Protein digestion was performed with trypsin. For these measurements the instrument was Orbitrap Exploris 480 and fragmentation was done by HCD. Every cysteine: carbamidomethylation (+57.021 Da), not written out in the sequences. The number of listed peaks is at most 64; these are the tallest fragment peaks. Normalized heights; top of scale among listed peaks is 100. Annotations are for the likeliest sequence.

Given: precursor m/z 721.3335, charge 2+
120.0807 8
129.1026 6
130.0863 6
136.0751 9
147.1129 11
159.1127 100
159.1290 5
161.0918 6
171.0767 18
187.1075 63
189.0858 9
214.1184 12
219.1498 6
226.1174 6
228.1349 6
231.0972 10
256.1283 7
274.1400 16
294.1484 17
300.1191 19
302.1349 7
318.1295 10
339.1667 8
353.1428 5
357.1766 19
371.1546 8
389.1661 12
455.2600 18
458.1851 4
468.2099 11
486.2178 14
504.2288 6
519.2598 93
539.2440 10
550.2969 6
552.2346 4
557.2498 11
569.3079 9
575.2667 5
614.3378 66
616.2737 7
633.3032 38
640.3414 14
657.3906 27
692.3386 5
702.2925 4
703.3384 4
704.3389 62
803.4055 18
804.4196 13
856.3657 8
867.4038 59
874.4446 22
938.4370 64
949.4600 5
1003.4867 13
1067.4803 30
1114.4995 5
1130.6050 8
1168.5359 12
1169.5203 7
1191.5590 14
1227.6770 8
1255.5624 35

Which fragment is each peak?
y1-H2O at 129.1026 | y1-NH3 at 130.0863 | immonium Y at 136.0751 | y1 at 147.1129 | a2 at 159.1127 | int(ST-CO) at 161.0918 | int(ST-H2O) at 171.0767 | b2 at 187.1075 | int(ST) at 189.0858 | int(PQ) at 226.1174 | int(TE) at 231.0972 | b3-H2O at 256.1283 | b3 at 274.1400 | y2 at 294.1484 | int(STE-H2O) at 300.1191 | int(TEA) at 302.1349 | int(STE) at 318.1295 | b4-H2O at 357.1766 | int(STEA) at 389.1661 | y4-CH4SO at 455.2600 | b5-H2O at 486.2178 | b5 at 504.2288 | y4 at 519.2598 | y5-CH4SO at 569.3079 | b6 at 575.2667 | y5-NH3 at 616.2737 | y5 at 633.3032 | y6-CH4SO at 640.3414 | y6 at 704.3389 | y7-CH4SO at 803.4055 | y7 at 867.4038 | y8-CH4SO at 874.4446 | y8 at 938.4370 | y9-CH4SO at 1003.4867 | y9 at 1067.4803 | y10 at 1168.5359 | y11-CH4SO at 1191.5590 | y11 at 1255.5624

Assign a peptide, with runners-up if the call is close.
1. SVSTEAYANPQM[Oxidation]K 99%

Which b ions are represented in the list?
b2, b3, b5 and b6.

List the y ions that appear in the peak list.
y1, y2, y4, y5, y6, y7, y8, y9, y10 and y11.